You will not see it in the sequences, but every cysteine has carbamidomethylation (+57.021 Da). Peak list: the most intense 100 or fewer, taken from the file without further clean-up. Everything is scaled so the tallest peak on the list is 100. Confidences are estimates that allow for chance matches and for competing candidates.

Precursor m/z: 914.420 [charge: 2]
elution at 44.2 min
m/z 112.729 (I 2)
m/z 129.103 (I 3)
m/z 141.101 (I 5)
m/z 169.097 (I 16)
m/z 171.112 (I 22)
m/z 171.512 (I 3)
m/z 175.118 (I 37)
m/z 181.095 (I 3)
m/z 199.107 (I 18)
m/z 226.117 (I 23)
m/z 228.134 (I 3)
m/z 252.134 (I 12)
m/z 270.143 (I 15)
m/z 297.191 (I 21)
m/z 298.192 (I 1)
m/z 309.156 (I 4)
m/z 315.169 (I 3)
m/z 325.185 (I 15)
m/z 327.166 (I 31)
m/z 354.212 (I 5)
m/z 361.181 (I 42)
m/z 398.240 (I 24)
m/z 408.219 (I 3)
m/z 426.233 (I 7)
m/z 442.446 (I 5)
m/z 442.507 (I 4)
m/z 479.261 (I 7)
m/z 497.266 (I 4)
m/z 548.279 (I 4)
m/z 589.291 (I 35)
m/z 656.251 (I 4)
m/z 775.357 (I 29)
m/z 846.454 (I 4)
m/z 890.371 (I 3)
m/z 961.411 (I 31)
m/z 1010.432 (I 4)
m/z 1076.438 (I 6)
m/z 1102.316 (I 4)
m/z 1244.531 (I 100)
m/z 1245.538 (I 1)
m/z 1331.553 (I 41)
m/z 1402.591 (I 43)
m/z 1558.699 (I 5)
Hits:
1) TPAGVASPADADADLDADR, 0.99
PTMs: none; Molecular formula: C74H118N22O32; Matched intensity: 90%; Bonds covered: 13 of 18; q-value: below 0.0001
Peak identities: 141.101: internal PA-28, 169.097: internal PA, 171.112: a(2), 175.118: y(1), 181.095: b(2)-18, 199.107: b(2), 226.117: internal PAG, 228.134: internal AGV, 252.134: b(3)-18, 270.143: b(3), 309.156: b(4)-18, 325.185: internal PAGV, 327.166: b(4), 361.181: y(3), 398.240: a(5), 408.219: b(5)-18, 426.233: b(5), 479.261: b(6)-18, 497.266: b(6), 589.291: y(5), 775.357: y(7), 890.371: y(8), 961.411: y(9), 1076.438: y(10), 1244.531: y(12), 1245.538: y(12)+i, 1331.553: y(13), 1402.591: y(14), 1558.699: y(16)

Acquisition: The sample: material: cell pellet. enzyme=trypsin. The mass spectrometer used for acquisition was Q Exactive.